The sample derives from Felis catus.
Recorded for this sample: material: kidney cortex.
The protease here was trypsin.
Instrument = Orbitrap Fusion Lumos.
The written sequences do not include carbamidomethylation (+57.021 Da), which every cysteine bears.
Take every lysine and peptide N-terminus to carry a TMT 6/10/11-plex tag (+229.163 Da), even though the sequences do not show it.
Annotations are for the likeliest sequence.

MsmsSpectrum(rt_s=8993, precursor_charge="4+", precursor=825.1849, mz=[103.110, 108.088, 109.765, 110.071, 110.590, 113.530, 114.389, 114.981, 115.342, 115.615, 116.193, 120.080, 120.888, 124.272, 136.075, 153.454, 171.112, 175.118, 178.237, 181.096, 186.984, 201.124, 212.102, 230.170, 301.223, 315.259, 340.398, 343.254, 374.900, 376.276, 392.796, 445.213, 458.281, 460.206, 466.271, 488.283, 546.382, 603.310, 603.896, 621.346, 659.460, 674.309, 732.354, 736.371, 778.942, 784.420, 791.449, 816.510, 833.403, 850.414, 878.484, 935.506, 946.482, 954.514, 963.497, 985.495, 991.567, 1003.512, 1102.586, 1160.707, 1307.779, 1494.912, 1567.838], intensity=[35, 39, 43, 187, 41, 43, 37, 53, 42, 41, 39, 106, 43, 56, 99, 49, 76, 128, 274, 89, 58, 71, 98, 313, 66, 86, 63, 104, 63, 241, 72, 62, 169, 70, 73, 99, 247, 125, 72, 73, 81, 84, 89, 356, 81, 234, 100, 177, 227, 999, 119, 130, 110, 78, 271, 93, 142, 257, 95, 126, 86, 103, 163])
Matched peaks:
- imm(H), 110.071
- imm(F), 120.080
- imm(Y), 136.075
- internal-IG, 171.112
- y1, 175.118
- internal-TV, 201.124
- whole tag, 230.170
- a1, 315.259
- b1, 343.254
- b2, 458.281
- y4, 488.283
- y5, 603.310
- b3, 621.346
- y6, 732.354
- b4, 736.371
- y15(2+), 784.420
- y7, 833.403
- b5, 850.414
- a6, 935.506
- y8, 946.482
- b6, 963.497
- y9-H2O, 985.495
- y9, 1003.512
- y10, 1102.586
- y15, 1567.838
First choice: LDYDNIPTVVFSHPPIGTVGLTEDEAIR
Estimated confidence: confident
Not ruled out: -
PTMs: only the fixed ones
Calculated mass: 3296.7132 Da
Mass error: -0.8 ppm
Share of listed intensity explained: 59%
Cleavages seen: 15 of 27
Precursor neutral mass: 3296.710 Da